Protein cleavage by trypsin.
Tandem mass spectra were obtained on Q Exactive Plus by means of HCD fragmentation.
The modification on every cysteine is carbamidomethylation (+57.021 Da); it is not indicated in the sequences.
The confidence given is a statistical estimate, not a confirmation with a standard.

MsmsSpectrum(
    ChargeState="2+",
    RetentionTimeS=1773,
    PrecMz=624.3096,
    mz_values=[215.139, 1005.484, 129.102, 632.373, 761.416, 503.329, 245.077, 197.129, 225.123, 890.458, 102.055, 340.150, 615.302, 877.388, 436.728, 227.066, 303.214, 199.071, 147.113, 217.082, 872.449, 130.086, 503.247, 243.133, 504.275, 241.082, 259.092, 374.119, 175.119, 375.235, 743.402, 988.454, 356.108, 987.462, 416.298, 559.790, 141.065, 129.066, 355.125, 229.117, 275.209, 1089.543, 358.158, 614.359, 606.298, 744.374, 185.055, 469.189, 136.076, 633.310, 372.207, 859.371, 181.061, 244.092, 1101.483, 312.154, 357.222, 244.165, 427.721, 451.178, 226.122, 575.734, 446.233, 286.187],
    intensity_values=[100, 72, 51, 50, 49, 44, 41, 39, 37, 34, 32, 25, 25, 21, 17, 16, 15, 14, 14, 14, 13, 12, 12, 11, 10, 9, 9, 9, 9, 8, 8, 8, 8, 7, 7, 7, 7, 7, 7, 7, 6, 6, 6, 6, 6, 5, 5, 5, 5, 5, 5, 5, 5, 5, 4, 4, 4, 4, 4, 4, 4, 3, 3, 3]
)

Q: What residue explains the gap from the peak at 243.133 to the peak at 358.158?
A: Observed difference: 115.025. Matching residue: aspartate (D). Residue mass: 115.027.

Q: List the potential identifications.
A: ELDEEESIRK, 99%

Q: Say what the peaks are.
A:
a1: 102.055
y1-H2O: 129.102
y1-NH3: 130.086
y1: 147.113
internal ES-H2O: 199.071
a2: 215.139
internal ES: 217.082
b2-H2O: 225.123
internal DE-H2O: 227.066
internal LD: 229.117
internal EE-H2O: 241.082
b2: 243.133
internal DE: 245.077
internal EE: 259.092
y2-NH3: 286.187
y2: 303.214
b3-H2O: 340.150
internal DEE-H2O: 356.108
internal SIR: 357.222
b3: 358.158
y6-H2O^2+: 372.207
internal DEE: 374.119
y3: 416.298
y7-H2O^2+: 436.728
b4-H2O: 469.189
y8^2+: 503.247
y4: 503.329
y9^2+: 559.790
y5-H2O: 614.359
precursor-H2O^2+: 615.302
y5: 632.373
y6-H2O: 743.402
y6: 761.416
y7-H2O: 872.449
y7: 890.458
y8-NH3: 988.454
y8: 1005.484

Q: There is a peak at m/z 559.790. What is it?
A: The signal at m/z 559.790 corresponds to y9^2+, namely the last 9 residues (LDEEESIRK), charge 2+.

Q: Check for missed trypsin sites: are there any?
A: n = 1; after R9.